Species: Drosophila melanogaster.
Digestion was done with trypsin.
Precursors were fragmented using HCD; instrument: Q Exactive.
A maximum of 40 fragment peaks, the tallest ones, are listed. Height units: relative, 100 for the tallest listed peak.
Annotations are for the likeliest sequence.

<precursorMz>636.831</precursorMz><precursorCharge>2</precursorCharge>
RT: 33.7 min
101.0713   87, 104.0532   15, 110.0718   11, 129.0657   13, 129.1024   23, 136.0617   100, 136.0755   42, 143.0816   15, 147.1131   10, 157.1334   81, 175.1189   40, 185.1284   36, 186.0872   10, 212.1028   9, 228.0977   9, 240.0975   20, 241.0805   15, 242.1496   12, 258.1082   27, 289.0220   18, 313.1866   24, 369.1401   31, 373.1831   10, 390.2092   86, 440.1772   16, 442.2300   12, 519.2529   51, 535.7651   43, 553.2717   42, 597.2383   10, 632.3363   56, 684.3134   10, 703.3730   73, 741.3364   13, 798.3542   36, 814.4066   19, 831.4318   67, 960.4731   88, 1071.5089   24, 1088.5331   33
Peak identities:
960.4731 → y8
101.0713 → imm Q
390.2092 → y3
157.1334 → a2
703.3730 → y6
831.4318 → y7
632.3363 → y5
519.2529 → y4
535.7651 → y9-18(2+)
175.1189 → y1
185.1284 → b2
1088.5331 → y9
258.1082 → int QE
313.1866 → b3
1071.5089 → y9-17
240.0975 → int QE-18
814.4066 → y7-17
242.1496 → int LQ
442.2300 → b4
373.1831 → y3-17
Sequence: ALQEQALESQR
ID confidence: confident, 99%
PTMs: none; Chemical formula: C52H89N17O20; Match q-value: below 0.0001; From protein: Gag protein (gag, Q967T6); Protein's organism: Drosophila melanogaster; Measured neutral mass: 1271.647 Da